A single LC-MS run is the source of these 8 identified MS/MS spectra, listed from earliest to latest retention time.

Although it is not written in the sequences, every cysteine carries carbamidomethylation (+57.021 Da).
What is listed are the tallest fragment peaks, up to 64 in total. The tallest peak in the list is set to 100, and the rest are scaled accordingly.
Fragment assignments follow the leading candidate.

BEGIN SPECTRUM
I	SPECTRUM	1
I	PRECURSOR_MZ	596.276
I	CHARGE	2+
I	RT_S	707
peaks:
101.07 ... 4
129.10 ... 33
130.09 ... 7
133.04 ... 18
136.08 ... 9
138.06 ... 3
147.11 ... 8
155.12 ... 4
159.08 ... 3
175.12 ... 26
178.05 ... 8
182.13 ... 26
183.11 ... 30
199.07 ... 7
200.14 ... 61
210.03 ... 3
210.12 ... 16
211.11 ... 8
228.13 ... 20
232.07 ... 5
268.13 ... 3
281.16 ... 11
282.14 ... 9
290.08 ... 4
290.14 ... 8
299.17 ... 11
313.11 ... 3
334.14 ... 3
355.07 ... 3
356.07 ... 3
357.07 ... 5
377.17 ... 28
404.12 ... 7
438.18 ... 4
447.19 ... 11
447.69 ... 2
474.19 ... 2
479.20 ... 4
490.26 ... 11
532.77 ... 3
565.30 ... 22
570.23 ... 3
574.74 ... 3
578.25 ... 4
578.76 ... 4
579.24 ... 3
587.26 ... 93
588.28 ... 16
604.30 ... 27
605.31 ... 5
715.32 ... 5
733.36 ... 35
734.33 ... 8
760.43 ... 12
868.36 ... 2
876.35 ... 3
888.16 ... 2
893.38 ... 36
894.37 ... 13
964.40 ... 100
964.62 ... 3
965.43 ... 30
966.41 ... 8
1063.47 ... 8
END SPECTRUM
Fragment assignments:
ion	m/z
y1 +R	175.12
y2 +D	290.14
y3 +S	377.17
y4 +I	490.26
y5 +N	604.30
y6 +E	733.36
y7 +C	893.38
y7++	447.19
y8 +A	964.40
y9 +V	1063.47
b2 +QV	228.13
b3 +A	299.17
y6-H2O	715.32
y7-NH3	876.35
y7-H2O++	438.18
y8-NH3++	474.19
b2-H2O	210.12
b2-NH3	211.11
b3-H2O	281.16
b3-NH3	282.14
b5-H2O	570.23
a1	101.07
a2	200.14
prec-H2O++	587.26
int(AC)	232.07
int(CE)	290.08
int(CEN)	404.12
imm C(cam)	133.04
Possible peptides:
- QVACENISDR, 0.99
Monoisotopic mass: 1190.5350 Da
Intensity explained: 65%
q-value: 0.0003
Protein match: 2-oxoisovalerate dehydrogenase subunit alpha (bfmBAA, P37940)
Location: 194-203
Neutral mass: 1190.537 Da

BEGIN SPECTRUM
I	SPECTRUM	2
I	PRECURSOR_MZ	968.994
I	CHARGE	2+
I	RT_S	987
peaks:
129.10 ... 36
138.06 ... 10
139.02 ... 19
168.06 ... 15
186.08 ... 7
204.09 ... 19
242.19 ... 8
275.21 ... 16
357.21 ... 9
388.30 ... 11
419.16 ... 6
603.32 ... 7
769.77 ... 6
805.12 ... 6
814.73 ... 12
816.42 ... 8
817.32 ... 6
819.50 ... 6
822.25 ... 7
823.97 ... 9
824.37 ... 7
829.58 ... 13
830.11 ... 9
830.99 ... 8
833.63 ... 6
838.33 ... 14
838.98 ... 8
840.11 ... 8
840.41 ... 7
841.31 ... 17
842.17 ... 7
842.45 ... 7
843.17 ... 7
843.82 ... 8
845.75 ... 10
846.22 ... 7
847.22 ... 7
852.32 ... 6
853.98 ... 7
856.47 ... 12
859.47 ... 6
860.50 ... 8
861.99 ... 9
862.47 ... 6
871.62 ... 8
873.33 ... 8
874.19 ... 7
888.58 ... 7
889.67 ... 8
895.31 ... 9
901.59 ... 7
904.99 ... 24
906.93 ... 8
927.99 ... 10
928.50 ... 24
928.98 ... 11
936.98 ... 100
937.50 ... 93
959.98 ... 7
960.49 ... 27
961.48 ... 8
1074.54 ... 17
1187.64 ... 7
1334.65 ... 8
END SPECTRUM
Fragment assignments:
ion	m/z
y2 +KK	275.21
y3 +L	388.30
y8	960.49
y9 +N	1074.54
y10 +I	1187.64
y11 +M[Oxidation]	1334.65
b2 +KI	242.19
b3 +D	357.21
b5 +M[Oxidation]V	603.32
y1-H2O	129.10
prec-H2O++	959.98
Possible peptides:
- KIDM[Oxidation]VM[Oxidation]INNNNTELKK, 0.90
Monoisotopic mass: 1935.9758 Da
Intensity explained: 19%
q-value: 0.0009
Protein match: Oligopeptide-binding protein OppA (oppA, P24141)
Location: 247-262
Neutral mass: 1935.973 Da

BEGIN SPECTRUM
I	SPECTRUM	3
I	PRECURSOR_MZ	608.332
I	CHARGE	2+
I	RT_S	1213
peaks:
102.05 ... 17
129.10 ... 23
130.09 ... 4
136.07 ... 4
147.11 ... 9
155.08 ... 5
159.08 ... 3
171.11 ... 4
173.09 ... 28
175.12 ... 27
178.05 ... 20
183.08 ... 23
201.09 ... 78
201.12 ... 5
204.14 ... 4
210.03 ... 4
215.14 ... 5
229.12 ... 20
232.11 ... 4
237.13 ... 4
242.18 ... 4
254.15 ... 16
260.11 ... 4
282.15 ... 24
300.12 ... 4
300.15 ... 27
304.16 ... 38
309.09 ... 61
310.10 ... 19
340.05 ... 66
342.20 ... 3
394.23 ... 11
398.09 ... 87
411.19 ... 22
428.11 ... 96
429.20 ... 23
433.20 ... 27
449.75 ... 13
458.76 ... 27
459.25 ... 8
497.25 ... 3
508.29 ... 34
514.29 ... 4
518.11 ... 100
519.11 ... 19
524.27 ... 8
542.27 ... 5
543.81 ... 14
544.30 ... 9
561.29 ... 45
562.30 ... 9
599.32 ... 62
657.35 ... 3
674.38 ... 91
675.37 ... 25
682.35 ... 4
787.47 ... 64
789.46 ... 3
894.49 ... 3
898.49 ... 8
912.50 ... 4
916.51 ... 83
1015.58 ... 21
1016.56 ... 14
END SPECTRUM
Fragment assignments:
ion	m/z
y1 +R	175.12
y2 +E	304.16
y3 +E	433.20
y4 +K	561.29
y5 +L	674.38
y6 +I	787.47
y6++	394.23
y7 +E	916.51
y7++	458.76
y8 +V	1015.58
y8++	508.29
y9++ +A	543.81
b2 +EA	201.09
b3 +V	300.15
b4 +E	429.20
b5 +I	542.27
b8 +LKE	912.50
y5-NH3	657.35
y7-H2O	898.49
y7-H2O++	449.75
b2-H2O	183.08
b3-H2O	282.15
b4-H2O	411.19
b5-H2O	524.27
b8-H2O	894.49
a1	102.05
a2	173.09
a5	514.29
prec-H2O++	599.32
int(AV)	171.11
int(VE-CO)	201.12
int(VE)	229.12
int(LK)	242.18
int(VEI)	342.20
Possible peptides:
- EAVEILKEER, 0.99
Monoisotopic mass: 1214.6507 Da
Intensity explained: 58%
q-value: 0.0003
Protein match: Protein CotJC (cotJC, Q45538)
Location: 174-183
Neutral mass: 1214.649 Da

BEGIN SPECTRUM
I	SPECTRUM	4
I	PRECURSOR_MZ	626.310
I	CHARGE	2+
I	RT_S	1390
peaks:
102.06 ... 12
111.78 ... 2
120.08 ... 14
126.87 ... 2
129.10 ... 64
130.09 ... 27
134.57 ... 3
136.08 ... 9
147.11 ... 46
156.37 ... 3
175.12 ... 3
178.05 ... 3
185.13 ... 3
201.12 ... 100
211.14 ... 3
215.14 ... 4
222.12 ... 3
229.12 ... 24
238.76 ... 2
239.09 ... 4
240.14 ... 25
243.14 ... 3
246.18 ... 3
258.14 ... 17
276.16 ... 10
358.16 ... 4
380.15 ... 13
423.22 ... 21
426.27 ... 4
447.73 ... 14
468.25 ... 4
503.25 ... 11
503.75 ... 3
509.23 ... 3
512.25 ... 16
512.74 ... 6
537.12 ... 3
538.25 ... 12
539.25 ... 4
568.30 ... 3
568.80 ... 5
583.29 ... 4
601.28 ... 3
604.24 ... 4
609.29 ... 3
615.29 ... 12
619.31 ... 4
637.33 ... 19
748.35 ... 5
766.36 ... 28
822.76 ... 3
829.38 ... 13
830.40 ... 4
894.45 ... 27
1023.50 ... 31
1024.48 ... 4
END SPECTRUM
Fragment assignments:
ion	m/z
y1 +K	147.11
y2 +E	276.16
y3 +F	423.22
y4 +D	538.25
y5 +V	637.33
y6 +E	766.36
y7 +K	894.45
y7++	447.73
y8 +E	1023.50
y8++	512.25
y9++ +I	568.80
b2 +DI	229.12
b3 +E	358.16
b5 +KE	615.29
b7 +VD	829.38
y1-H2O	129.10
y1-NH3	130.09
y2-H2O	258.14
y5-H2O	619.31
y6-H2O	748.35
y8-H2O++	503.25
y8-NH3++	503.75
b4-H2O	468.25
a2	201.12
int(IE-CO)	215.14
int(IE)	243.14
imm E	102.06
imm F	120.08
Possible peptides:
- DIEKEVDFEK, 0.99
Monoisotopic mass: 1250.6030 Da
Intensity explained: 81%
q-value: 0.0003
Protein match: Uncharacterized protein YqxJ (yqxJ, P24809)
Location: 86-95
Neutral mass: 1250.605 Da

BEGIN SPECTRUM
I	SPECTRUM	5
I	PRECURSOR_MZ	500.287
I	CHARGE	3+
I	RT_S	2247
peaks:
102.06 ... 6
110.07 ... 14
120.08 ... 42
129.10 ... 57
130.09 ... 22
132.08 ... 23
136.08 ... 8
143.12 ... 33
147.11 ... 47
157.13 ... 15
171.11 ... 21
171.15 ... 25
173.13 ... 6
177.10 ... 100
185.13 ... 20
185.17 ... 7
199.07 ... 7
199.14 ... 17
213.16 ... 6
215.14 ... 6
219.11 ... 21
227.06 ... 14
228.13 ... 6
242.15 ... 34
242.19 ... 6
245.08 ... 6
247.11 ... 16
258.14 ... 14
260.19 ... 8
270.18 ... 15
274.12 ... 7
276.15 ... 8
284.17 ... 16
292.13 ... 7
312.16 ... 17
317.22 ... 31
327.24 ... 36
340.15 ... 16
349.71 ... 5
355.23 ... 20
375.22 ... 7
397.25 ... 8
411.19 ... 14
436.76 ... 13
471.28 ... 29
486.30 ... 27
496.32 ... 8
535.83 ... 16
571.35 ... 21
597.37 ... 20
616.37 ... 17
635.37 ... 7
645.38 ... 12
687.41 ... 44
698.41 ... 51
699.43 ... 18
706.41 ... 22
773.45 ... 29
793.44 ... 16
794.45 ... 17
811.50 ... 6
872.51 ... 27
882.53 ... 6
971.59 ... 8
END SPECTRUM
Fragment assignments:
ion	m/z
y1 +K	147.11
y5	645.38
y6 +Q	773.45
y7 +V	872.51
y7++	436.76
y8 +V	971.59
y8++	486.30
y9++ +V	535.83
y10++ +A	571.35
b2 +ED	245.08
y1-H2O	129.10
y1-NH3	130.09
b2-H2O	227.06
b3-H2O	340.15
b4-H2O	411.19
a1	102.06
Possible peptides:
- EDIAVVVQEQLKK, 0.99
Monoisotopic mass: 1497.8403 Da
Intensity explained: 27%
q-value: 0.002
Protein match: Oligopeptide-binding protein AppA (appA, P42061)
Location: 397-409
Neutral mass: 1497.839 Da

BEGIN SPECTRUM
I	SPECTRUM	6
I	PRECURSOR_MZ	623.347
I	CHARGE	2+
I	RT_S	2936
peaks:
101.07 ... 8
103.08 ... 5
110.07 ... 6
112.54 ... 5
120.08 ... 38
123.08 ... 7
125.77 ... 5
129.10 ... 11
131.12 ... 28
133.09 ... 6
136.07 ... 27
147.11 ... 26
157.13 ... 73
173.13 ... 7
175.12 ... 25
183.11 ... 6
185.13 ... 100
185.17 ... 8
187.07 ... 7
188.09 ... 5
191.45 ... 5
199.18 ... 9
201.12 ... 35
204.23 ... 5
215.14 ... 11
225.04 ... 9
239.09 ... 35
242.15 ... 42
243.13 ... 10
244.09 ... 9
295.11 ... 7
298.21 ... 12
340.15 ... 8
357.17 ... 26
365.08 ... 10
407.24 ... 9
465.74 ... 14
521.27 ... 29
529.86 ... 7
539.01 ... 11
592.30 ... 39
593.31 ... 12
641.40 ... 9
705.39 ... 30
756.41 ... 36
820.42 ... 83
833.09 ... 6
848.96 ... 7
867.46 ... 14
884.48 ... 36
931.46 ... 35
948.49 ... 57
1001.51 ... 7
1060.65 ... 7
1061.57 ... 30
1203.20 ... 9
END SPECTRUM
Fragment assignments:
ion	m/z
y1 +K	147.11
y3 +M[Oxidation]L	407.24
y4 +N	521.27
y5 +A	592.30
y6 +I	705.39
y7 +D	820.42
y8 +Q	948.49
y9 +I	1061.57
b2 +AL	185.13
b3 +I	298.21
y1-H2O	129.10
y8-CH4SO	884.48
y8-NH3	931.46
y8-H2O++	465.74
a2	157.13
int(IQ)	242.15
int(QD)	244.09
int(IQD)	357.17
imm Q	101.07
Possible peptides:
- ALIQDIANM[Oxidation]LK, 0.99
Monoisotopic mass: 1244.6799 Da
Intensity explained: 60%
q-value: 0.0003
Protein match: Uncharacterized protein YlbA (ylbA, O34743)
Location: 106-116
Neutral mass: 1244.679 Da

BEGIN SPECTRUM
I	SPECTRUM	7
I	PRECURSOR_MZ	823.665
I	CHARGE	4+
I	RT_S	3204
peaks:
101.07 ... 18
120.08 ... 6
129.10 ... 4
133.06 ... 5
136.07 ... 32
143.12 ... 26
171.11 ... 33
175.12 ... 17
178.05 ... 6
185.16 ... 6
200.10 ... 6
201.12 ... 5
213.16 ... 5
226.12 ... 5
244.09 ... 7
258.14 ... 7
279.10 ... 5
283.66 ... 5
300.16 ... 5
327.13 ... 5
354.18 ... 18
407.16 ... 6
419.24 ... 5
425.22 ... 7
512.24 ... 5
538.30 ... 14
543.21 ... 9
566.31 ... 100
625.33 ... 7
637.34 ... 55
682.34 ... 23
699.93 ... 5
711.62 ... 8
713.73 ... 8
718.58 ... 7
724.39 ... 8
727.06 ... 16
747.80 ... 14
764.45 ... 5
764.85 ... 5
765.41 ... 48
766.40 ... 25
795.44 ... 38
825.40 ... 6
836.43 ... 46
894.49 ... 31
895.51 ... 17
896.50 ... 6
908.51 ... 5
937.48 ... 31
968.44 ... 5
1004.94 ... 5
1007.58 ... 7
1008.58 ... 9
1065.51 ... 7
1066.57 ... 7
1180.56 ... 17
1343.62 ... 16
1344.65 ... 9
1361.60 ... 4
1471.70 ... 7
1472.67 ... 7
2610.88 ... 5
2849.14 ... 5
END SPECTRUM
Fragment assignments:
ion	m/z
y1 +R	175.12
y4 +PFF	566.31
y4++	283.66
y5 +A	637.34
y6 +Q	765.41
y7 +A	836.43
y8 +T	937.48
y10 +DQ	1180.56
y11 +Y	1343.62
y12 +Q	1471.70
b2 +AV	171.11
b3 +S	258.14
b7	682.34
b8 +I	795.44
b9 +V	894.49
b10 +I	1007.58
a2	143.12
int(IV-CO)	185.16
int(QA)	200.10
int(SI)	201.12
int(IV)	213.16
int(PQ)	226.12
int(DQ)	244.09
int(YD)	279.10
int(IAD)	300.16
int(PQQ)	354.18
int(PQQAI)	538.30
imm Q	101.07
imm F	120.08
imm Y	136.07
b10 M+1	1008.58
Possible peptides:
- AVSPQQAIVIADQNNASIQYDQTAQAPFFR, 0.90
Monoisotopic mass: 3290.6320 Da
Intensity explained: 72%
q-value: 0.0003
Neutral mass: 3290.631 Da

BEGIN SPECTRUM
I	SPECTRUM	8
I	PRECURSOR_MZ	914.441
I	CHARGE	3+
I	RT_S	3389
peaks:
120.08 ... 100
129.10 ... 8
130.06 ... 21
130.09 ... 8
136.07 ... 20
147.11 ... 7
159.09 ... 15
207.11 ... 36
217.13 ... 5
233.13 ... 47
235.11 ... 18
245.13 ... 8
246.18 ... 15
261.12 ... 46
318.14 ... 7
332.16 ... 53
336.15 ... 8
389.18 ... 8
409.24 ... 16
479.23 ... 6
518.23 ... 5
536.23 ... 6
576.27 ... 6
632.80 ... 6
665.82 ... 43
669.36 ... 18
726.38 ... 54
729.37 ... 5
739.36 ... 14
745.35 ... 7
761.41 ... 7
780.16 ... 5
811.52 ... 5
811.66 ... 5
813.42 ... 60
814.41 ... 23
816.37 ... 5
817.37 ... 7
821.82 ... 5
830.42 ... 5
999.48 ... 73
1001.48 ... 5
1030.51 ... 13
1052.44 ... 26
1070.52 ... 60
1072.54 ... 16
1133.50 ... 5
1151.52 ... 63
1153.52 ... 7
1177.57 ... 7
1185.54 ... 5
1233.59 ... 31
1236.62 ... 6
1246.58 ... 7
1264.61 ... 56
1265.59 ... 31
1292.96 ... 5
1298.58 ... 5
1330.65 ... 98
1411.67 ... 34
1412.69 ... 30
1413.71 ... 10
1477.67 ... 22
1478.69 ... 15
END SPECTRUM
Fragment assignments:
ion	m/z
y1 +K	147.11
y2 +V	246.18
y3 +Y	409.24
y5 +PY	669.36
y6 +G	726.38
y7 +S	813.42
y8 +W	999.48
y9 +A	1070.52
y10 +Y	1233.59
y11 +P	1330.65
y11++	665.82
y12++ +F	739.36
b2 +SF	235.11
b3 +T	336.15
b5 +AE	536.23
b10	1052.44
b11 +V	1151.52
b11++	576.27
b12 +I	1264.61
b12++	632.80
b13 +F	1411.67
y1-H2O	129.10
y1-NH3	130.09
b3-H2O	318.14
b4-H2O	389.18
b5-H2O	518.23
b11-H2O	1133.50
b12-H2O	1246.58
a2	207.11
int(FP-CO)	217.13
int(PY-CO)	233.13
int(FP)	245.13
int(PY)	261.12
int(PYA)	332.16
int(FPYA)	479.23
imm F	120.08
imm Y	136.07
imm W	159.09
Possible peptides:
- SFTAEDGKSEVIFPYAWSGPYYVK, 0.99
Monoisotopic mass: 2740.3061 Da
Intensity explained: 80%
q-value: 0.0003
Protein match: Cell wall-associated protease (wprA, P54423)
Location: 107-130
Neutral mass: 2740.301 Da

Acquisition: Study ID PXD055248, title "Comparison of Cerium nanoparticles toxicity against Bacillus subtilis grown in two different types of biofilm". Species of origin: Bacillus subtilis. The study compares the proteome of Bacillus subtilis grown in two biofilm modes, pellicle biofilm and swarming, and the bacterial response to cerium oxide and SiO2 nanoparticles at high and low concentrations in each mode. Shotgun proteomics was used to find differences linked to growth mode, such as sporulation, and to nanoparticle exposure, such as iron homeostasis. Conditions of this sample: strain: NCIB3610. Digestion: trypsin. Mass spectrometer: Q Exactive.